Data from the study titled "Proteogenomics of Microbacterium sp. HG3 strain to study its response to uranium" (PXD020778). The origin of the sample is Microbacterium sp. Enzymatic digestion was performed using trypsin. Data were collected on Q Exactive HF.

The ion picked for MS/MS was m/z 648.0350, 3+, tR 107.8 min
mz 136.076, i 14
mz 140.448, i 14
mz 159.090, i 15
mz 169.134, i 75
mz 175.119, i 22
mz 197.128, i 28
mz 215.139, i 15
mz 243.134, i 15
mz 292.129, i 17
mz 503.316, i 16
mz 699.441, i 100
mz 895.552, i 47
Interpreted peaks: 503.32 y5; 699.44 y7; 895.55 y9; 292.13 b3; 215.14 y4-17^2+; 169.13 int. PV-28; 197.13 int. PV; 243.13 int. LE
Proposed peptide: SGFLGETLELPVPVGTVVK (prob. 60%)
Measured neutral mass: 1941.083 Da